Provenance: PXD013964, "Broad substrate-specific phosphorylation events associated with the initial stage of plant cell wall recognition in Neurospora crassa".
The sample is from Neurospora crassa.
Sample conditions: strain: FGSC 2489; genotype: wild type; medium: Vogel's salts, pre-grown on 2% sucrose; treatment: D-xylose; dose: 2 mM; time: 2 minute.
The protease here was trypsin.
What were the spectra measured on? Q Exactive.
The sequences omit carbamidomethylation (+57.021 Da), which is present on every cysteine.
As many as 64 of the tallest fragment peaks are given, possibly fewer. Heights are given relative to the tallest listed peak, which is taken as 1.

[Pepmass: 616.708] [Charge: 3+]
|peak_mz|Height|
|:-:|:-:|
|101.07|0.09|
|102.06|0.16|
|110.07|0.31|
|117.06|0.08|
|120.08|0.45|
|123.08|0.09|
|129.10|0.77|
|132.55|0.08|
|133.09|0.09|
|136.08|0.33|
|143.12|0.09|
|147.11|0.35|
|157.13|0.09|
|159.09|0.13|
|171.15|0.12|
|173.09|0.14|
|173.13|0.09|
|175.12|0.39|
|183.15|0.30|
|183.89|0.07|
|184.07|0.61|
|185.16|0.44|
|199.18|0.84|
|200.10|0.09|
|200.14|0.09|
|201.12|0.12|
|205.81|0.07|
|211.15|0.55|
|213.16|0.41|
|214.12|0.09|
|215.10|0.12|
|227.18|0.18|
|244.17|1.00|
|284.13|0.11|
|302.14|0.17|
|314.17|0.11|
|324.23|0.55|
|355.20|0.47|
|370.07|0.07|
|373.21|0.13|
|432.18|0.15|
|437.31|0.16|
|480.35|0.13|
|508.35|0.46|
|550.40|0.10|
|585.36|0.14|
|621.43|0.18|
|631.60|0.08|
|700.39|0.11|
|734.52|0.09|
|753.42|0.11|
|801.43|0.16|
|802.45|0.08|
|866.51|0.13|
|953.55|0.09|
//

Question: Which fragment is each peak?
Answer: 147.11 = y(1) +K | 244.17 = y(2) +P | 373.21 = y(3) +E | 585.36 = y(5) +VL | 700.39 = y(6) +D | 801.43 = y(7) +T | 227.18 = b(2) +LL | 324.23 = b(3) +P | 437.31 = b(4) +L | 550.40 = b(5) +L | 734.52 = b(7) +LA | 129.10 = y(1)-18 | 355.20 = y(3)-18 | 199.18 = a(2) | 284.13 = EAT-18 internal | 302.14 = EAT internal | 508.35 = PLLLA internal | 102.06 = E immonium

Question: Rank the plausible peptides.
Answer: LLPLLLALEATDVLEPK
Probability: 0.99
Not ruled out: -

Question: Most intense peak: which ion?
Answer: mz=244.17; ion=y(2); description=the last 2 residues (PK), charge 1+

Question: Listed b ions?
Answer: b2, b3, b4, b5 and b7.

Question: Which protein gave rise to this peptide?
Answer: Nucleolar 27S pre-rRNA processing Urb2/Npa2 C-terminal domain-containing protein (NCU06496, Q7RYH9), residues 964 to 980.